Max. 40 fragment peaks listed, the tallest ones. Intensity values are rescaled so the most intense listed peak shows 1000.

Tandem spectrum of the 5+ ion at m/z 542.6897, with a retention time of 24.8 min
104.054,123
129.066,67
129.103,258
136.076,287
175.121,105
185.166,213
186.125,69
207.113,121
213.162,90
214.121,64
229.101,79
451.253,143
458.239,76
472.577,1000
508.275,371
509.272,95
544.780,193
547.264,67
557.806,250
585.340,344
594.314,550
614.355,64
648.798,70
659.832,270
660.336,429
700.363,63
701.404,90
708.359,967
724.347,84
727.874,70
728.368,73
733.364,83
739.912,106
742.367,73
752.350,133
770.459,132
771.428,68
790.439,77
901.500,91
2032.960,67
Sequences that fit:
1. SFTIKNVKDGNDYIVNMGKPEIAR 90%
Formula: C119H193N33O37S | Calculated mass: 2708.3956 Da | Precursor error: +6.1 ppm | Explained intensity: 48% | Bonds covered: 9 of 23 | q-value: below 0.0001 | Protein match: Flotillin, C-terminal domain protein (DEACI_0823, A0A8S0WWC2) | Protein positions: 172-195 | Taxon: Acididesulfobacillus acetoxydans | Measured neutral mass: 2708.412 Da
Peak labels: 175.121 is y1; 585.340 is y5; 770.459 is y7; 901.500 is y8; 451.253 is y8(2+); 508.275 is y9(2+); 557.806 is y10(2+); 614.355 is y11(2+); 790.439 is b7; 660.336 is b12(2+); 594.314 is b11-NH3(2+); 733.364 is b13-NH3(2+); 207.113 is a2; 185.166 is internal IV-CO; 186.125 is internal GK; 213.162 is internal IV; 214.121 is internal NV; 104.054 is Imm-M; 136.076 is Imm-Y

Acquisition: Origin (species): Acididesulfobacillus acetoxydans. Experimental condition: strain: DSM 29876; material: cells; medium: anoxic basal medium with glycerol and yeast extract; time: mid-exponential phase; treatment: sulfate as electron acceptor (20 mM sulfate). Proteins were digested with trypsin. MS2 spectra: HCD, acquired on Orbitrap Exploris 480.